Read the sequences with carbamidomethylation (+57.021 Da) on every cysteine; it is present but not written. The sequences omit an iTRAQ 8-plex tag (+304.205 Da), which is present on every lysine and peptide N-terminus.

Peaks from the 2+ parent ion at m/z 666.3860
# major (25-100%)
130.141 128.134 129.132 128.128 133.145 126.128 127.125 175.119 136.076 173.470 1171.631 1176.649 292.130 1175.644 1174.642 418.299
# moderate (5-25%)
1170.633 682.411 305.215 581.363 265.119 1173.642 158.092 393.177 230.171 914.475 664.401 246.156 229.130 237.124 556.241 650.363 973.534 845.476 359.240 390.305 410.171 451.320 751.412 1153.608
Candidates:
1. LYTYQIAR, probability 0.99
Elemental formula: C55[13C]7H98N15[15N]O16
Theoretical neutral mass: 1330.7552 Da
Intensity explained: 27%
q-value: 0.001
Protein's organism: Saccharomyces cerevisiae
Neutral mass: 1330.757 Da
Order taken from the database: none
Ion assignments: 175.119 [y1]; 246.156 [y2]; 359.240 [y3]; 650.363 [y5]; 751.412 [y6]; 914.475 [y7]; 418.299 [b1]; 581.363 [b2]; 682.411 [b3]; 845.476 [b4]; 973.534 [b5]; 158.092 [y1-NH3]; 229.130 [y2-NH3]; 664.401 [b3-H2O]; 390.305 [a1]; 393.177 [int TYQ]; 556.241 [int YTYQ]; 136.076 [imm(Y)]; 305.215 [cleaved tag]

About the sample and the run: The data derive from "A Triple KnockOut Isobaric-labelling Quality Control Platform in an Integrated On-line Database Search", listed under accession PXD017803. The sample originates from Saccharomyces cerevisiae. Proteins were subjected to digestion with trypsin. Fragmentation: HCD.